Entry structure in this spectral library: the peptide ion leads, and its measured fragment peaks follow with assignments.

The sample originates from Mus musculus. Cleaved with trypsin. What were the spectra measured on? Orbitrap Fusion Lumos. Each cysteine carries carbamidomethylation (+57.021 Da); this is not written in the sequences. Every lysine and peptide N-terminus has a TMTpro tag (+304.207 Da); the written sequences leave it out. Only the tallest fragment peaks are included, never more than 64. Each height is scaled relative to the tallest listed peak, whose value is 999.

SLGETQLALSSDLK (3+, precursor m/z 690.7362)
110.071 110
112.050 116
120.080 176
136.062 368
136.075 169
138.055 228
152.056 500
168.065 108
175.119 111
181.588 102
186.076 92
187.071 64 internal GE
201.123 65 internal LS
204.086 272
212.103 85 internal TQ-18
217.133 131
230.113 209 internal TQ
230.170 246
232.177 73
240.097 113
245.077 56
305.214 222 tag ion
312.049 162
323.224 108
330.059 60
346.201 75
382.727 60
388.288 170
392.247 97 b1
396.232 96
418.298 133
440.282 102
451.320 999 y1
468.278 533
475.320 87
485.304 98
505.330 273 b2
562.351 228 b3
564.404 526 y2
588.404 59
596.336 415
603.379 69
613.362 64
645.426 66
679.431 174 y3
681.845 61
724.395 278
760.409 278
766.463 290 y4
774.431 582 b5-18
792.442 484 b5
853.494 428 y5
875.436 113
902.490 509 b6-18
920.500 960 b6
966.579 158 y6
1004.479 174
1033.584 377 b7
1037.614 73 y7
1104.620 192 b8
1151.544 96
1225.573 169
1248.599 203
1380.692 329
Est. probability: 0.99